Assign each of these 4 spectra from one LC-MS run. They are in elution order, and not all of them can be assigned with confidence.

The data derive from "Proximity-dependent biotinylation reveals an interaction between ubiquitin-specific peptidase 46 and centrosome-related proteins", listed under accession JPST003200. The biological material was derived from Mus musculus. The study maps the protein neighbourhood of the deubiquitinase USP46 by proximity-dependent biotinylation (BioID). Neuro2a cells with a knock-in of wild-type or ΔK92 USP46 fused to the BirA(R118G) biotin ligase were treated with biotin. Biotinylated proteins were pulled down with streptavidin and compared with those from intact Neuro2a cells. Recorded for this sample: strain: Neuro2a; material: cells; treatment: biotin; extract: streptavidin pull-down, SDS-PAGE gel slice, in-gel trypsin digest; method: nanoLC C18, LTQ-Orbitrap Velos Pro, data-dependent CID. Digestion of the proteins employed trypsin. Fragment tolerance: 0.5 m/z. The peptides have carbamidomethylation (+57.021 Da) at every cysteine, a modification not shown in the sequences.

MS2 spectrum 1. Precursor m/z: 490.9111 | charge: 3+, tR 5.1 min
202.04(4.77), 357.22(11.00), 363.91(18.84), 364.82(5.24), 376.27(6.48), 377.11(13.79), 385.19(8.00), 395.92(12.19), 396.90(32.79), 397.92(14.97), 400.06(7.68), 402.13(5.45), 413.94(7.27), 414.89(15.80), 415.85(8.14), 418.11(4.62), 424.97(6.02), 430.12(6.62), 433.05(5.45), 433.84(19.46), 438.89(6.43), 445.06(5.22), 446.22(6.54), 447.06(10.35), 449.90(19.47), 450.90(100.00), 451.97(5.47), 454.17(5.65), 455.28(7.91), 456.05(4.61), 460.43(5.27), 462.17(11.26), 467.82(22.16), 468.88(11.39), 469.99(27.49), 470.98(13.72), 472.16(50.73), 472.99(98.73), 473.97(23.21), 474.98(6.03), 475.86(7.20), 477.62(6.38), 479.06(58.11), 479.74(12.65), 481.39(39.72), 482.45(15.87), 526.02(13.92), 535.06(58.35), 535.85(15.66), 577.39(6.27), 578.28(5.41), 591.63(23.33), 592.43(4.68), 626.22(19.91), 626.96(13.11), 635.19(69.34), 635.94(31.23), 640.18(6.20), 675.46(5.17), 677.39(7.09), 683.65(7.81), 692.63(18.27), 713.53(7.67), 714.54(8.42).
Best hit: SNSLPHSAVSN(+0.98)AASK
Confidence in the match: 0.90
Modified residues: deamidation on N11
Precursor mass error: +0.3 ppm
Fragment assignments: [(635.19, "y13++"), (535.06, "y11++"), (692.63, "y14++"), (462.17, "y14+++"), (385.19, "b4-NH3+"), (677.39, "y7+"), (376.27, "y4+"), (402.13, "b4+"), (202.04, "b2+")]

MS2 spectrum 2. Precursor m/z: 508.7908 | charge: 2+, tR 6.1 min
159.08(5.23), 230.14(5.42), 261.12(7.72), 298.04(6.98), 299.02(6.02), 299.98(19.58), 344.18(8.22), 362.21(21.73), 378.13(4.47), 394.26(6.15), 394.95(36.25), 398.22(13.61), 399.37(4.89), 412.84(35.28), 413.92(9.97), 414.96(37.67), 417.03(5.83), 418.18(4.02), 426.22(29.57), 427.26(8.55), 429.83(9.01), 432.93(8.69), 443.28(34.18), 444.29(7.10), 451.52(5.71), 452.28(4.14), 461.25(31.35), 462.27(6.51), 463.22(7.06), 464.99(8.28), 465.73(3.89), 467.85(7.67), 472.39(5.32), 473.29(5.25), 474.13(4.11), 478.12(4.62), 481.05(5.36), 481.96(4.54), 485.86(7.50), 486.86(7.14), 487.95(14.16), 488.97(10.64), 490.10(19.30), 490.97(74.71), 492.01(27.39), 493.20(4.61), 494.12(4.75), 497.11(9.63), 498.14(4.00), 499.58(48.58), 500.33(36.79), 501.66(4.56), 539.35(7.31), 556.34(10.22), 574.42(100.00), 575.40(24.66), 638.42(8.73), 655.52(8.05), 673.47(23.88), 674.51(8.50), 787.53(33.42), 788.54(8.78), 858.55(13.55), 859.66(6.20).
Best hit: TGANVIVTGGK
Confidence in the match: 0.99
Modified residues: none
Precursor mass error: +0.8 ppm
Fragment assignments: [(574.42, "y6+"), (499.58, "precursor-H2O++"), (443.28, "b5+"), (787.53, "y8+"), (461.25, "y5+"), (426.22, "b5-NH3+"), (575.40, "y6+ isotope"), (673.47, "y7+"), (362.21, "y4+"), (858.55, "y9+"), (556.34, "b6+"), (429.83, "y9++"), (788.54, "y8+ isotope"), (638.42, "b7-NH3+"), (427.26, "b5-NH3+ isotope"), (674.51, "y7+ isotope"), (344.18, "b4+"), (655.52, "b7+ or y7-H2O+"), (261.12, "y3+"), (539.35, "b6-NH3+"), (462.27, "y5+ isotope"), (859.66, "y9+ isotope"), (394.26, "y8++"), (230.14, "b3+"), (159.08, "b2+")]

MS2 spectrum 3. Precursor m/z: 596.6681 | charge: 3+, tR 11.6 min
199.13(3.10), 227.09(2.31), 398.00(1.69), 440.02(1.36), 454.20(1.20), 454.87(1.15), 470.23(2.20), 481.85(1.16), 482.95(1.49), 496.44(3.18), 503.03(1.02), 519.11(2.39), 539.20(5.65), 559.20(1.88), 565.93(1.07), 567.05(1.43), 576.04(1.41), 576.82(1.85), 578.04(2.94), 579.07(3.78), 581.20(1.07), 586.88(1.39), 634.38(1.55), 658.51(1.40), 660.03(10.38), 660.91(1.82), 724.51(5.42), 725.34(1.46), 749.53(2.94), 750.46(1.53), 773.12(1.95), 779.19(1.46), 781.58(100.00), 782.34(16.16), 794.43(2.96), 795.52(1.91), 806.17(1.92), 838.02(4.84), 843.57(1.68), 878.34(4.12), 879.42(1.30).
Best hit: unknown

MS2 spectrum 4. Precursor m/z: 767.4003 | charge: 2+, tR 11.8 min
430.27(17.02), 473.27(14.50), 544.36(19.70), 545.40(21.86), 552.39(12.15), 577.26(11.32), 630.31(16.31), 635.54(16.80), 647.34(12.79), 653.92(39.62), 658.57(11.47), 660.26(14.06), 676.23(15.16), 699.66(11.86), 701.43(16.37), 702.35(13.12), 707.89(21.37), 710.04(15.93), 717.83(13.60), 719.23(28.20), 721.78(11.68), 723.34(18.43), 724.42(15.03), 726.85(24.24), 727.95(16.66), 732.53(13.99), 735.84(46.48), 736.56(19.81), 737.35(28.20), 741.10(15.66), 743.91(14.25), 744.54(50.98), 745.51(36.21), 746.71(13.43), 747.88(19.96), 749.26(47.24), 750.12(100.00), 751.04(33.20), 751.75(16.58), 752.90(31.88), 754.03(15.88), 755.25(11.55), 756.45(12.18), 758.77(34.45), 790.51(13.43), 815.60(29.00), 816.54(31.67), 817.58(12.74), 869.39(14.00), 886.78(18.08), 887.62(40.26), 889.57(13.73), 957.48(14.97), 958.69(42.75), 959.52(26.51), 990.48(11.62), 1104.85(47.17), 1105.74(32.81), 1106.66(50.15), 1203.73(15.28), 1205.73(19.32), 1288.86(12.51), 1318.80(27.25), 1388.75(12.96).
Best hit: SQN(+0.98)VM(+15.99)AAASIANIVK
Confidence in the match: 0.75
Other candidates: SQ(+0.98)NVM(+15.99)AAASIANIVK (prob. 0.25)
Same sequence; the site is what is uncertain.
Protein's organism: Mus musculus
Fragment assignments for the first candidate: [(744.54, "y7+"), (1104.85, "y11+"), (758.77, "precursor-H2O++"), (1105.74, "y11+ isotope"), (815.60, "y8+"), (1318.80, "y13+"), (544.36, "y5+"), (430.27, "b4+"), (701.43, "b7-H2O+"), (630.31, "b6-H2O+"), (1203.73, "y12+"), (473.27, "y4+"), (790.51, "b8+"), (990.48, "b10+"), (577.26, "b5+")]